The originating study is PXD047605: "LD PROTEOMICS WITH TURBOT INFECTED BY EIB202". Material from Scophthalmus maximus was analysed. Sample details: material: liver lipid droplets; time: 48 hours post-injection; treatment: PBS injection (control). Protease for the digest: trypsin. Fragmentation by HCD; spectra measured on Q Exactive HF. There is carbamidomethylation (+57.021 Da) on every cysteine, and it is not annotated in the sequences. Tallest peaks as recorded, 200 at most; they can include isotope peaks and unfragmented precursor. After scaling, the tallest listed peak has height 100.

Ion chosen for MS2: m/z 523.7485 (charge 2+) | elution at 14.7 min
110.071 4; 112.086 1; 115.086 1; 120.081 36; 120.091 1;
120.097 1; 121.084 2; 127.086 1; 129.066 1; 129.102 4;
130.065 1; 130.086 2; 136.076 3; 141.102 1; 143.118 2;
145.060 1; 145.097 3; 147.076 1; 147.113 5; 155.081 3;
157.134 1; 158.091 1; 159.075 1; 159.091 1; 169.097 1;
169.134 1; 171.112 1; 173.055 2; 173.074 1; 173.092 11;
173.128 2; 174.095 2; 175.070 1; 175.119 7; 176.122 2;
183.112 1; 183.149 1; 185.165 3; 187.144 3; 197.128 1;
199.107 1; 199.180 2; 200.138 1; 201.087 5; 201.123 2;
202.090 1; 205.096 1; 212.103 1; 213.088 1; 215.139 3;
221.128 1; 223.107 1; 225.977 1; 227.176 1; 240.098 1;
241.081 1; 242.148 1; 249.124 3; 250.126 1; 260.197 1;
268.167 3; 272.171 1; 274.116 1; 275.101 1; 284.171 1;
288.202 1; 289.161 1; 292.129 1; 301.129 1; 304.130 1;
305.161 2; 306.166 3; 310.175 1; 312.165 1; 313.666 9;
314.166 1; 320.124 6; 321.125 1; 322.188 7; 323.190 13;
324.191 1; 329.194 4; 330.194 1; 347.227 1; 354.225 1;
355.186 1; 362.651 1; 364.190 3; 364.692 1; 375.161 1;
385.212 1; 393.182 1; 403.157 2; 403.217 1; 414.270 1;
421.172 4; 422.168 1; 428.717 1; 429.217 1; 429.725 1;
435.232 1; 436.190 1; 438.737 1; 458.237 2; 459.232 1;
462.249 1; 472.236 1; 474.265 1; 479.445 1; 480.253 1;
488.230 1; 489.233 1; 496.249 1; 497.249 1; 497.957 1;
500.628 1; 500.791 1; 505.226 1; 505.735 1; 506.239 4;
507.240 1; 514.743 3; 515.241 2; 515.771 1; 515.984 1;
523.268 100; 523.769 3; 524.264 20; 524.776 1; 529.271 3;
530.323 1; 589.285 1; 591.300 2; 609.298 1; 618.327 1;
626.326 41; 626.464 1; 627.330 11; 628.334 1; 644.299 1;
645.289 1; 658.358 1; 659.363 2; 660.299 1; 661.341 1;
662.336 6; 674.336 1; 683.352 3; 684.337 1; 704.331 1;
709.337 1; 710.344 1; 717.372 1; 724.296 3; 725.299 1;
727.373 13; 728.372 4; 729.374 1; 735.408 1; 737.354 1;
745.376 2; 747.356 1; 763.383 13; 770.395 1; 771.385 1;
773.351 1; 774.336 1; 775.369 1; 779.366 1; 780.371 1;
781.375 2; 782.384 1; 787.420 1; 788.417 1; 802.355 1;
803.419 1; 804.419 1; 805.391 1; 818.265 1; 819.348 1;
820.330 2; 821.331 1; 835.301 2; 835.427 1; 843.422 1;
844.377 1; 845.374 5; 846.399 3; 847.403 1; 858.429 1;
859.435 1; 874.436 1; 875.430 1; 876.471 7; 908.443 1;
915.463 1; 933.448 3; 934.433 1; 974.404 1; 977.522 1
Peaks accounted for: [(175.12, "y1"), (272.17, "y2"), (329.19, "y3"), (458.24, "y4"), (529.27, "y5"), (626.33, "y6"), (313.67, "y6^2"), (727.37, "y7"), (364.19, "y7^2"), (874.44, "y8"), (173.06, "b2"), (320.12, "b3"), (421.17, "b4"), (158.09, "y1-NH3"), (312.17, "y3-NH3"), (609.30, "y6-NH3"), (710.34, "y7-NH3"), (355.19, "y7-H2O^2"), (428.72, "y8-H2O^2"), (403.16, "b4-H2O"), (145.06, "a2"), (292.13, "a3"), (514.74, "p-H2O^2"), (127.09, "GP-CO internal"), (141.10, "PA-CO internal"), (155.08, "GP internal"), (169.10, "PA internal"), (171.11, "TP-CO internal"), (173.09, "AE-CO internal"), (199.11, "TP internal"), (201.09, "AE internal"), (205.10, "GF internal"), (221.13, "FT-CO internal"), (249.12, "FT internal"), (112.09, "Imm-R-NH3"), (120.08, "Imm-F"), (121.08, "Imm-F iso1"), (174.10, "AE-CO internal iso1"), (176.12, "y1 iso1"), (202.09, "AE internal iso1"), (250.13, "FT internal iso1"), (314.17, "y6^2 iso1"), (321.13, "b3 iso1"), (330.19, "y3 iso1"), (364.69, "y7^2 iso1"), (429.22, "y8-H2O^2 iso1"), (515.24, "p-H2O^2 iso1"), (627.33, "y6 iso1"), (628.33, "y6 iso2"), (728.37, "y7 iso1"), (729.37, "y7 iso2")]
Sequence: DGFTPAEGPR - 0.99
Chemical formula: C45H67N13O16; Error: -0.4 ppm; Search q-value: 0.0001; Protein match: Cytochrome c oxidase assembly factor 6 (LOC118317558, A0A2U9B1H0); Protein's organism: Scophthalmus maximus; Measured neutral mass: 1045.482 Da; Order taken from the database: D1-G2